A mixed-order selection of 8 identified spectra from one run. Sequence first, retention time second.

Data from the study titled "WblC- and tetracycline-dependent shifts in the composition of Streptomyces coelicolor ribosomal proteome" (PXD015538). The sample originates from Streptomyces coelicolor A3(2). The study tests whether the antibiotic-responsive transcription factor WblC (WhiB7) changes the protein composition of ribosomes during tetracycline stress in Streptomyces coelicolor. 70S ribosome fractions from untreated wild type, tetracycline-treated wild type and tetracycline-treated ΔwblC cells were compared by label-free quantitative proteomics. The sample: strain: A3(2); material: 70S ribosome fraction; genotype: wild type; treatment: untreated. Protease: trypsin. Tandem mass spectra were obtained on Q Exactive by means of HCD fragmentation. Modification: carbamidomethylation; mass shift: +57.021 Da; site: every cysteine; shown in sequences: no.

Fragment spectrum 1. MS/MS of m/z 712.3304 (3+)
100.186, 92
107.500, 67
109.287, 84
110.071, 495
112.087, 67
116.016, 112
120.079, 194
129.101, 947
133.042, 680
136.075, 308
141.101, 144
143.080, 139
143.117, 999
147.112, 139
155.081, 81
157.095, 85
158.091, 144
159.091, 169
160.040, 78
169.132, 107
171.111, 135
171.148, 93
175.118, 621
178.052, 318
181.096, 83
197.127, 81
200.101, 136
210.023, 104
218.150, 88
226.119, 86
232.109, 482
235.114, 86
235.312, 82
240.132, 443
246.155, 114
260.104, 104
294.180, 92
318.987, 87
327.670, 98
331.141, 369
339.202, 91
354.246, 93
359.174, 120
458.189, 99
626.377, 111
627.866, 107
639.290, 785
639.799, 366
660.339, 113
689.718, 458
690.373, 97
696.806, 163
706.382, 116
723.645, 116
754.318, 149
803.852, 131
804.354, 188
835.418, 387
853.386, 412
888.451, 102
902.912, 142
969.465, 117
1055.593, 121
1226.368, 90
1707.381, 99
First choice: GICVVVDDAGVGMSDEERAR
Conf.: 99%
Peaks accounted for: imm(R-NH3) 112.087; imm(C(cam)) 133.042; a2 143.117; y1-NH3 158.091; b2 171.111; y1 175.118; y2 246.155; b3 331.141; CVV internal 359.174; y12++ 639.290; y5 660.339; y13++ 696.806; y14++ 754.318; y15++ 803.852; y15++ M+1 804.354; y16++ 853.386; y17++ 902.912
RT: 49.9 min

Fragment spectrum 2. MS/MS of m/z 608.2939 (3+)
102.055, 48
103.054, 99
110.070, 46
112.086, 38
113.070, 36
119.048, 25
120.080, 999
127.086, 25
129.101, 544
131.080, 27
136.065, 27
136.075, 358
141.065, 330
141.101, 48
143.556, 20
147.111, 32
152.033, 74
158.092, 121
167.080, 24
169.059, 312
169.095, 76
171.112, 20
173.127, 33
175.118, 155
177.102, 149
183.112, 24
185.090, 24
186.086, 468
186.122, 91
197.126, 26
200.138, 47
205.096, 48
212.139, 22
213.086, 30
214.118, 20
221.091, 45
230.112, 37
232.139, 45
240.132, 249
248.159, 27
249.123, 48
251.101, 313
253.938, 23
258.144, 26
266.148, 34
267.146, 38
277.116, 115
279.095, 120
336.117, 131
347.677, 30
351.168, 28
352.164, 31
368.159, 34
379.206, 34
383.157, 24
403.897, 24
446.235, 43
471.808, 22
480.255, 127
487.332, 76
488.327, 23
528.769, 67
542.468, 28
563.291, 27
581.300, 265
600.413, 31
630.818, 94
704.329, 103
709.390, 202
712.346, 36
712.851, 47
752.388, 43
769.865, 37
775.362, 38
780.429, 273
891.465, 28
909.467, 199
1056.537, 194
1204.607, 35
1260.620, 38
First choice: ANVDYGFFEAKTTFGR
Conf.: 99%
Peaks accounted for: imm(E) 102.055; imm(R-NH3) 112.086; imm(F) 120.080; imm(Y) 136.075; a2 158.092; b2-NH3 169.059; y1 175.118; GF-CO internal 177.102; b2 186.086; NV-CO internal 186.122; AK internal 200.138; GF internal 205.096; NV internal 214.118; YG internal 221.091; y2 232.139; TF internal 249.123; DY-CO internal 251.101; b3-H2O 267.146; FE internal 277.116; DY internal 279.095; DYG internal 336.117; GFF internal 352.164; YGF internal 368.159; y3 379.206; b4-NH3 383.157; y8-H2O++ 446.235; y4 480.255; y9++ 528.769; y5-H2O 563.291; y5 581.300; y11++ 630.818; y6 709.390; y12++ 712.346; y12++ M+1 712.851; y13++ 769.865; y7 780.429; y8-H2O 891.465; y8 909.467; y9 1056.537; y11 1260.620
RT: 63.9 min

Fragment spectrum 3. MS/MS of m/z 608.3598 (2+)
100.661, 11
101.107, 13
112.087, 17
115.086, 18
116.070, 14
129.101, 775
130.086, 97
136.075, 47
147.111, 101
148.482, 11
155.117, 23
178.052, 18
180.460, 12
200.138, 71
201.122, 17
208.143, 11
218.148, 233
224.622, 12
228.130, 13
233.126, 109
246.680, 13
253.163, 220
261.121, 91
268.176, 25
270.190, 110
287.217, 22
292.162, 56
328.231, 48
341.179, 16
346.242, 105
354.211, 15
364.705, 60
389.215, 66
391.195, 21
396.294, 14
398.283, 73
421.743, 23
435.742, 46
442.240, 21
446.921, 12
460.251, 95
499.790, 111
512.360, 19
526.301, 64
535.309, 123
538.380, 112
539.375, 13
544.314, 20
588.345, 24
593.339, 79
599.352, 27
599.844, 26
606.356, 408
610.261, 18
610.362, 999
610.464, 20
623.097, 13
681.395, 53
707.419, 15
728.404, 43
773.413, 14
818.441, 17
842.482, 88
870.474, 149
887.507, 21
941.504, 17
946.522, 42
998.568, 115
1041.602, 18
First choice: LRKPDPYKAK
Conf.: 99%
Peaks accounted for: imm(K) 101.107; imm(R-NH3) 112.087; y1-H2O 129.101; y1-NH3 130.086; imm(Y) 136.075; y1 147.111; y2-H2O 200.138; y2-NH3 201.122; y2 218.148; PY-CO internal 233.126; b2-NH3 253.163; PY internal 261.121; b2 270.190; YK internal 292.162; y3-H2O 328.231; KPD internal 341.179; y3 346.242; b6++ 354.211; PYK internal 389.215; b3 398.283; b7++ 435.742; PYKA internal 460.251; b8++ 499.790; b9-H2O++ 526.301; b9++ 535.309; b5-NH3 593.339; prec-H2O++ 599.352; prec-NH3++ 599.844; y5 606.356; b5 610.362; b6 707.419; y7 818.441; a7 842.482; b7 870.474; y8 946.522; b8 998.568
RT: 7.1 min

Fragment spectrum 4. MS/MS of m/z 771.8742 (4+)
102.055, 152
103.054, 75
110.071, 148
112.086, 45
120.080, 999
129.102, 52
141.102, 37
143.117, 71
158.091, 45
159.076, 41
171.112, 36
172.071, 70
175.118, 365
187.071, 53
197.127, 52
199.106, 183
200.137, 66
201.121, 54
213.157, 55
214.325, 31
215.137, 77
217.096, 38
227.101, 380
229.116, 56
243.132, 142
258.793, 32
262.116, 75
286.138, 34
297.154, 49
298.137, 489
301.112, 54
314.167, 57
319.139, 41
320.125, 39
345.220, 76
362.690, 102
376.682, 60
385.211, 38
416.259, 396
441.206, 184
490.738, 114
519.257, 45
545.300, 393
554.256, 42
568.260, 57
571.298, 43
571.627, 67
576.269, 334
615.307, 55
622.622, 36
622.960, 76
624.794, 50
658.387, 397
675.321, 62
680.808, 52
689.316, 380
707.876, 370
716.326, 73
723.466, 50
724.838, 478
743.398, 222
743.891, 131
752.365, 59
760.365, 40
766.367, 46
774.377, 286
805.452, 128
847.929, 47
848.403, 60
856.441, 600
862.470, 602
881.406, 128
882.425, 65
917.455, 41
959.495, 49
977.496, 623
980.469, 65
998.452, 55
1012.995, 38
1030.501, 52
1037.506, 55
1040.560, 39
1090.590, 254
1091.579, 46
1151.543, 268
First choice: DLRTEHEVGNPEAVFNGEIDGFLEAGIR
Conf.: 99%
Peaks accounted for: imm(E) 102.055; imm(H) 110.071; imm(R-NH3) 112.086; imm(F) 120.080; AV-CO internal 143.117; y1-NH3 158.091; GE-CO internal 159.076; AV internal 171.112; GN internal 172.071; y1 175.118; GE internal 187.071; PE-CO internal 199.106; a2 201.121; EI-CO internal 215.137; PE internal 227.101; b2 229.116; EI internal 243.132; FN internal 262.116; EVG internal 286.138; PEA internal 298.137; NGE internal 301.112; LEA internal 314.167; FNG internal 319.139; DGF internal 320.125; y3 345.220; b6++ 376.682; b3 385.211; y4 416.259; b7++ 441.206; b8++ 490.738; b9++ 519.257; y5 545.300; b10++ 576.269; b5 615.307; b17+++ 622.622; b17+++ M+1 622.960; b11++ 624.794; y6 658.387; b12-NH3++ 680.808; b12++ 689.316; b13-NH3++ 716.326; b13++ 724.838; b6 752.365; y14-H2O++ 760.365; b14++ 774.377; y7 805.452; y8 862.470; b7 881.406; y9-H2O 959.495; y9 977.496; b8 980.469; b9 1037.506; y10 1090.590; b10 1151.543
RT: 96.8 min

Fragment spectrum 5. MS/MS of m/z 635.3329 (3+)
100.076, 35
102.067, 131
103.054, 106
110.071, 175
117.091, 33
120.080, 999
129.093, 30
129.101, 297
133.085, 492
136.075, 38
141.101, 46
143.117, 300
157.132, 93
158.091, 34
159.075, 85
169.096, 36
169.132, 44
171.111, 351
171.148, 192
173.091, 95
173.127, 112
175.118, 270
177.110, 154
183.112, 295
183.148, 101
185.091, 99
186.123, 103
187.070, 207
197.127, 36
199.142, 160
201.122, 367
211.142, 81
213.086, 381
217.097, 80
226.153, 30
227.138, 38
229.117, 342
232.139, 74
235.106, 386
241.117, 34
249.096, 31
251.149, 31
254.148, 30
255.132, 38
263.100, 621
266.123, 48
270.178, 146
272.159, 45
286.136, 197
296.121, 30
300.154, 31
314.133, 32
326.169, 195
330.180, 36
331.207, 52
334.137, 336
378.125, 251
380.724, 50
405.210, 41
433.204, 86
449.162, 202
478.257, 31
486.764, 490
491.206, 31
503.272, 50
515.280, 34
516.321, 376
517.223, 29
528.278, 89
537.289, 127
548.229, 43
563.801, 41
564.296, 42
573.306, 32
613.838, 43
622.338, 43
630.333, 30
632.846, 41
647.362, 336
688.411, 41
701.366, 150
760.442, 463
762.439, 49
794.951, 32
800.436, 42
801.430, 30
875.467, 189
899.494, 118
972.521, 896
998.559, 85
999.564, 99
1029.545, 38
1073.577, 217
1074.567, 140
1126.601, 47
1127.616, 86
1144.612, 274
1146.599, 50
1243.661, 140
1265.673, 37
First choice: LDFDAVVATPDLMGKVGR
Conf.: 99%
Peaks accounted for: imm(F) 120.080; AV-CO internal 143.117; y1-NH3 158.091; DA-CO internal 159.075; AV internal 171.111; VV-CO internal 171.148; AT internal 173.091; y1 175.118; PD-CO internal 185.091; GK internal 186.123; DA internal 187.070; VV internal 199.142; a2 201.122; PD internal 213.086; b2 229.117; y2 232.139; DF-CO internal 235.106; VAT-H2O internal 254.148; DF internal 263.100; AVV internal 270.178; VAT internal 272.159; DAV internal 286.136; TPD-H2O internal 296.121; TPD internal 314.133; PDL internal 326.169; y3 331.207; FDA internal 334.137; DFD internal 378.125; y7++ 380.724; FDAV internal 433.204; DFDA internal 449.162; y9-NH3++ 478.257; y9++ 486.764; b4 491.206; y5 516.321; y10-H2O++ 528.278; y10++ 537.289; y11-H2O++ 563.801; y11-NH3++ 564.296; y12-NH3++ 613.838; y12++ 622.338; y6-NH3 630.333; y6 647.362; y7 760.442; y8 875.467; y9 972.521; y10 1073.577; y11-H2O 1126.601; y11 1144.612; y12 1243.661
RT: 79.0 min

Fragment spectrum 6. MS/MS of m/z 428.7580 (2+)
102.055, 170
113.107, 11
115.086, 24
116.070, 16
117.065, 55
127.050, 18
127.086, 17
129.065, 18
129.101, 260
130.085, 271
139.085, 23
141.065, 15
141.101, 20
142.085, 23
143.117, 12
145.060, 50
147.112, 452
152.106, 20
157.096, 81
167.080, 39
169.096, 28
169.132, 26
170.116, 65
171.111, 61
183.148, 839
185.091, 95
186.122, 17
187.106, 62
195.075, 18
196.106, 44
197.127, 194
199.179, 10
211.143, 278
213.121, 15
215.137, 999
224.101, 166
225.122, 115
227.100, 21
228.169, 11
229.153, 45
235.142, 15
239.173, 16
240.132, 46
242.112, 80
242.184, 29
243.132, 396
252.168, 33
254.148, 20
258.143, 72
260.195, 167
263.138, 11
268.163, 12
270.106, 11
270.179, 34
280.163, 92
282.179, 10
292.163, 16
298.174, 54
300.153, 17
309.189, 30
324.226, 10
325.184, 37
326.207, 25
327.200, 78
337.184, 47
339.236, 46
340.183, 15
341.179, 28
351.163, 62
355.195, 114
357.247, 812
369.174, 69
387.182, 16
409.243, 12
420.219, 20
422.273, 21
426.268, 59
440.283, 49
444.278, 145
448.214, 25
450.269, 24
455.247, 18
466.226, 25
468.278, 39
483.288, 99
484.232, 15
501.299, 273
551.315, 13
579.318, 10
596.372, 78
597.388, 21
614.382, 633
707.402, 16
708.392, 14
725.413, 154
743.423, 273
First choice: IELGSPIK
Conf.: 99%
Peaks accounted for: imm(E) 102.055; GS-CO internal 117.065; GS-H2O internal 127.050; y1-H2O 129.101; y1-NH3 130.085; LG-CO internal 143.117; GS internal 145.060; y1 147.112; SP-CO internal 157.096; SP-H2O internal 167.080; LG internal 171.111; PI-CO internal 183.148; SP internal 185.091; PI internal 211.143; a2 215.137; GSP-H2O internal 224.101; b2-H2O 225.122; LGS-H2O internal 240.132; GSP internal 242.112; y2-H2O 242.184; b2 243.132; LGS internal 258.143; y2 260.195; SPI-H2O internal 280.163; SPI internal 298.174; ELG internal 300.153; y3-H2O 339.236; LGSP internal 355.195; y3 357.247; ELGS internal 387.182; y4-H2O 426.268; y4 444.278; y5-H2O 483.288; y5 501.299; y6-H2O 596.372; y6 614.382; y7-H2O 725.413; y7 743.423
RT: 38.4 min

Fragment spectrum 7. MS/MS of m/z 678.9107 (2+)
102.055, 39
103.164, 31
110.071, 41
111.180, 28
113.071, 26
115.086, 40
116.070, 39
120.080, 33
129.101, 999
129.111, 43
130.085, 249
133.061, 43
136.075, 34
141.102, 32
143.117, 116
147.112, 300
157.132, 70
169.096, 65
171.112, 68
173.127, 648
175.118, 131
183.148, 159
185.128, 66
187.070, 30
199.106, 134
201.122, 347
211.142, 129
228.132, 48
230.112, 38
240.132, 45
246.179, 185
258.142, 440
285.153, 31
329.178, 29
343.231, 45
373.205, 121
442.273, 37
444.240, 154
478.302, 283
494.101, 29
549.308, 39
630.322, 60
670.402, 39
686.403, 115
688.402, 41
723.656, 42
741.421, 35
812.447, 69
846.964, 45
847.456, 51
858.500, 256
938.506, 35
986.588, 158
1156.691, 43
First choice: SLGLKGINTQVVK
Conf.: 99%
Peaks accounted for: y1-H2O 129.101; y1-NH3 130.085; LG-CO internal 143.117; y1 147.112; LG internal 171.112; a2 173.127; b2 201.122; IN internal 228.132; TQ internal 230.112; b3-H2O 240.132; y2 246.179; b3 258.142; GIN internal 285.153; INT internal 329.178; prec-NH3++ 670.402; y8 858.500; y9 986.588; y11 1156.691
RT: 42.5 min

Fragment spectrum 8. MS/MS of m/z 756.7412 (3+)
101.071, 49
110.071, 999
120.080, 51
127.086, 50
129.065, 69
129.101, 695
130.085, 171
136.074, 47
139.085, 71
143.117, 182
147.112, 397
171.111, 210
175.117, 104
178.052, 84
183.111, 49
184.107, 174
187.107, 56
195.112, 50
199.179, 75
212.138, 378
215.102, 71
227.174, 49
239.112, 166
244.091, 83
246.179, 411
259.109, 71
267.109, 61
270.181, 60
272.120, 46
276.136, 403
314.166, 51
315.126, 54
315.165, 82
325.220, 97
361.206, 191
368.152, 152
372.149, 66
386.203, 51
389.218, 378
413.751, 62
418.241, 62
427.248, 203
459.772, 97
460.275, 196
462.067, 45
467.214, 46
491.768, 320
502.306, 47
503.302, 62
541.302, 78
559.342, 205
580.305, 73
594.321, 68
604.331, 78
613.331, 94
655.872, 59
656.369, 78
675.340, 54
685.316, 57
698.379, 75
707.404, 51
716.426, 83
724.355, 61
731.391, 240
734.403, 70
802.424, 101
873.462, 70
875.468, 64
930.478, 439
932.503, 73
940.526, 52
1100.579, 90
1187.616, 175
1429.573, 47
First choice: M(+15.99)KIILTHEVSGLGAAGDVVDVK
Conf.: 99%
Peaks accounted for: GA-CO internal 101.071; imm(H) 110.071; GA internal 129.065; y1-H2O 129.101; y1-NH3 130.085; GL-CO internal 143.117; y1 147.112; GL internal 171.111; VS internal 187.107; b3++ 195.112; II-CO internal 199.179; b2-CH4SO 212.138; DV internal 215.102; II internal 227.174; TH internal 239.112; AGD internal 244.091; y2 246.179; b2-NH3 259.109; GDV internal 272.120; b2 276.136; DVV internal 314.166; AAGD internal 315.126; SGLG internal 315.165; b3-CH4SO 325.220; y3 361.206; THE internal 368.152; b3 389.218; b7-H2O++ 418.241; b7++ 427.248; y4 460.275; b8++ 491.768; b4 502.306; b9++ 541.302; y5 559.342; y13++ 594.321; b11-H2O++ 604.331; b11++ 613.331; b13++ 698.379; b6 716.426; y7 731.391; y8 802.424; y9 873.462; y10 930.478; y12 1100.579; y13 1187.616
RT: 54.6 min